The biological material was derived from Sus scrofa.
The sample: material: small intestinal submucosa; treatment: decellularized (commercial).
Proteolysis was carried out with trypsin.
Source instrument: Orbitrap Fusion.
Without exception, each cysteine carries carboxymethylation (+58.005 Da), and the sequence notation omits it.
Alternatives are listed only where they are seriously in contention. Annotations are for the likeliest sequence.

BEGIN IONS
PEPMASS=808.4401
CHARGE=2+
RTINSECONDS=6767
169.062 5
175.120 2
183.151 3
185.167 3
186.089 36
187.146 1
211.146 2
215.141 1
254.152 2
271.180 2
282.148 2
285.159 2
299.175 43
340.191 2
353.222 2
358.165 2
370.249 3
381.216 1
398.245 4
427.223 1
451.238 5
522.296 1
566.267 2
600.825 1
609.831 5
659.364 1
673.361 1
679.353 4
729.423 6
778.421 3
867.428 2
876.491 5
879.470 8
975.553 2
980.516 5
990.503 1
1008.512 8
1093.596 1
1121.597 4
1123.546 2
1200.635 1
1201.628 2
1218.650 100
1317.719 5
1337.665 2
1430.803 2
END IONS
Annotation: 175.12: y1 +R, 451.24: y3 +M(diox)L, 566.27: y4 +D, 679.35: y5 +L, 778.42: y6 +V, 879.47: y7 +T, 1008.51: y8 +E, 1121.60: y9 +L, 1218.65: y10 +P, 609.83: y10++, 1317.72: y11 +V, 659.36: y11++, 1430.80: y12 +L, 186.09: b2 +GQ, 299.18: b3 +L, 398.25: b4 +V, 990.50: y8-H2O, 1200.64: y10-H2O, 1201.63: y10-NH3, 600.83: y10-H2O++, 169.06: b2-NH3, 282.15: b3-NH3, 381.22: b4-NH3, 271.18: a3, 370.25: a4, 183.15: internal-PL-CO, 211.15: internal-PL, 340.19: internal-PLE
Peptide: GQLVPLETVLDM(diox)LR
Match confidence: fairly high
Close rivals: none found
Modifications: dioxidation on M12; Chemical formula: C70H122N18O23S; Calculated monoisotopic mass: 1614.8651 Da; Precursor mass error: +0.3 ppm; Bonds covered: 11 of 13; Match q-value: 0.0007; Measured neutral mass: 1614.866 Da